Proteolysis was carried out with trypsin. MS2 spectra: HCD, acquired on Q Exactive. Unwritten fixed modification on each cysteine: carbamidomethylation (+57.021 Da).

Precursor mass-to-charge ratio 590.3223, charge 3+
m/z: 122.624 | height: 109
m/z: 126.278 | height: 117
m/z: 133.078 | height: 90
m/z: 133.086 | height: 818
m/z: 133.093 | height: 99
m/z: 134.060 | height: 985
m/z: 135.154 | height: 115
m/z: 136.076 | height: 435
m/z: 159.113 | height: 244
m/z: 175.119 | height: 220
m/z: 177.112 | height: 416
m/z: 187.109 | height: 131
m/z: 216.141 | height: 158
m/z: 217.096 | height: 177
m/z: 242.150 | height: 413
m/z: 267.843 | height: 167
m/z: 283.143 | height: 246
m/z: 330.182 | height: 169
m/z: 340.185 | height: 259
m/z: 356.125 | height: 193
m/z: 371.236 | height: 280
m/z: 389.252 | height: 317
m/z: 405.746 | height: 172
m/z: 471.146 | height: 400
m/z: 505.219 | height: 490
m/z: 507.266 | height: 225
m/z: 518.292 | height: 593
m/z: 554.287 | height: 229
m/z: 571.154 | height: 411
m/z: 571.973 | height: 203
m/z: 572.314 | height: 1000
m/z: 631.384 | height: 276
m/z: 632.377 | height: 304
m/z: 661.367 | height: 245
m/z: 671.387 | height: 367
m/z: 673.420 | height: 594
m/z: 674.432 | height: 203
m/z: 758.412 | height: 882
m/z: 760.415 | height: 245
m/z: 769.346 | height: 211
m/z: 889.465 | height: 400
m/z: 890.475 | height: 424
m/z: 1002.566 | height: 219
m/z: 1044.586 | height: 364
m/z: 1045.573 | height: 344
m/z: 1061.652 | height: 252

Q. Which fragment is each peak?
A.
175.119,y1 +R
389.252,y3 +TL
518.292,y4 +E
631.384,y5 +I
760.415,y6 +E
889.465,y7 +E
1002.566,y8 +I
371.236,y3-H2O
890.475,y7 isotope

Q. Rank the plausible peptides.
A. ELLQWPIEEIETLR
Assignment confidence: 99%

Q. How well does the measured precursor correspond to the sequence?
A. The m/z should be 590.3208 in theory, so the error is +2.5 ppm.

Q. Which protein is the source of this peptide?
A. Beta-fructofuranosidase, insoluble isoenzyme CWINV3 (CWINV3, Q67XZ3, Arabidopsis thaliana), residues 360 to 373 (not unique: other genes encoding it, 4).

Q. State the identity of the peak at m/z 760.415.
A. Peak m/z 760.415 -> y6: the last 6 residues (EIETLR), charge 1+.